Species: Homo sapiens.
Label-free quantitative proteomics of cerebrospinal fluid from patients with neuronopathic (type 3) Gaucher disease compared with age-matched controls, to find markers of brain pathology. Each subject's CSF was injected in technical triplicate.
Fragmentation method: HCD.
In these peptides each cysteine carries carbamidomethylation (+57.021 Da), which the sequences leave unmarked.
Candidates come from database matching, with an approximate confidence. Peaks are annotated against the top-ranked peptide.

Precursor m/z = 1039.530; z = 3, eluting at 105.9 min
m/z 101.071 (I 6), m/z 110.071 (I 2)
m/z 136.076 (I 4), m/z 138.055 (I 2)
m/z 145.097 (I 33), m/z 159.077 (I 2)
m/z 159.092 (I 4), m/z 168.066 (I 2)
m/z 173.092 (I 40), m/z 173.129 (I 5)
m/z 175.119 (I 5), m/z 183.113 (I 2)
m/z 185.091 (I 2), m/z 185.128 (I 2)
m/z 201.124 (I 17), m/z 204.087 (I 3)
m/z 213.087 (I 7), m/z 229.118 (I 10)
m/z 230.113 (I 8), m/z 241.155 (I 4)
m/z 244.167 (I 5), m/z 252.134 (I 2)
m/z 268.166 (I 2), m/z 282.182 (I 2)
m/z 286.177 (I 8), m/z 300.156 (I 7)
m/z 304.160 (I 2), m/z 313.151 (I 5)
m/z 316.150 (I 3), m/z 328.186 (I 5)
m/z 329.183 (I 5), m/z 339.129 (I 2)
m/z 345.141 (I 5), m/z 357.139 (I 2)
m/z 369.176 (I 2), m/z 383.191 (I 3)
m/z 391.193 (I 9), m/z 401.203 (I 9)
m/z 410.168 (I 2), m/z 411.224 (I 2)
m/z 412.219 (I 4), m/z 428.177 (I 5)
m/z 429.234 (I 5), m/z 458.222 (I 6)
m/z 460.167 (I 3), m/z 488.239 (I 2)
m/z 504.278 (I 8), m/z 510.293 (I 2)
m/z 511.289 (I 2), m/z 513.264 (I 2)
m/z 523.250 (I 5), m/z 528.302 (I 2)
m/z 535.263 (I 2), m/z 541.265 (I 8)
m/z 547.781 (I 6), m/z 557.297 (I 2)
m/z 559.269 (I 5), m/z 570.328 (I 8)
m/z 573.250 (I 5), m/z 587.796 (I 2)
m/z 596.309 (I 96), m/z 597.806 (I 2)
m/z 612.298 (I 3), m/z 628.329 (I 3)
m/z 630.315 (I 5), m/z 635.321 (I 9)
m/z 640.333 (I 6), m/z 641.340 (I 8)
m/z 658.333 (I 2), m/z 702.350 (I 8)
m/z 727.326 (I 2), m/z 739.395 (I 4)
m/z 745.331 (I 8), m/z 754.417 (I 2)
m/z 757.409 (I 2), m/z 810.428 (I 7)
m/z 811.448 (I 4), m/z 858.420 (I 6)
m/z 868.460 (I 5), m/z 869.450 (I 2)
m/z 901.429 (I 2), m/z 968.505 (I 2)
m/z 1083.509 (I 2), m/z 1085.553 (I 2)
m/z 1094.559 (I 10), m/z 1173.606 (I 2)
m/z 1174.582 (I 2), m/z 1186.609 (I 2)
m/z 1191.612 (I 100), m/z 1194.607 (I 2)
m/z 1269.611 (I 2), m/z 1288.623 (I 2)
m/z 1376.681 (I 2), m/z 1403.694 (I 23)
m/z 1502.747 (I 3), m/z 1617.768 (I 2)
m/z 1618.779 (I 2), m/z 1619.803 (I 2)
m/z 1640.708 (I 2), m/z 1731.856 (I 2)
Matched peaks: [(1191.61, "y10"), (596.31, "y10 2+"), (173.09, "b2"), (145.10, "a2"), (1403.69, "y12"), (201.12, "internal-VT"), (229.12, "internal-LD"), (1094.56, "y9"), (391.19, "y3"), (401.20, "b4"), (745.33, "b8"), (230.11, "internal-TQ"), (702.35, "y12 2+"), (541.27, "b6-H2O"), (286.18, "b3"), (504.28, "y4"), (641.34, "y5"), (300.16, "internal-ALD"), (213.09, "internal-PD"), (547.78, "y9 2+"), (458.22, "internal-DITQ"), (858.42, "b9"), (101.07, "imm Q"), (329.18, "internal-TQV"), (559.27, "b6"), (868.46, "y7"), (328.19, "internal-VLD"), (173.13, "internal-VT-CO"), (429.23, "internal-TVLD"), (345.14, "internal-DSAA"), (630.32, "b7"), (175.12, "y1"), (316.15, "internal-LDS"), (383.19, "b4-H2O"), (612.30, "b7-H2O"), (1502.75, "y13"), (1618.78, "y14 iso1"), (754.42, "y6"), (185.13, "internal-AL"), (1173.61, "y10-H2O"), (159.08, "internal-SA"), (1174.58, "y10-NH3"), (185.09, "internal-PD-CO"), (1269.61, "b13-H2O"), (1186.61, "b12"), (488.24, "b5"), (304.16, "y2"), (183.11, "internal-VT-H2O"), (727.33, "b8-H2O"), (1617.77, "y14"), (268.17, "b3-H2O"), (587.80, "y10-NH3 2+"), (110.07, "imm H"), (1288.62, "y11-H2O")]
Top candidate: TALDSAADITQVTVLDVPDPPENLHLSER (0.99)
Modifications: none; Explained intensity: 79%; Backbone bonds with an ion: 21 of 28; Protein: Neural cell adhesion molecule L1-like protein (CHL1, O00533); Residues: 595-623; Organism: Homo sapiens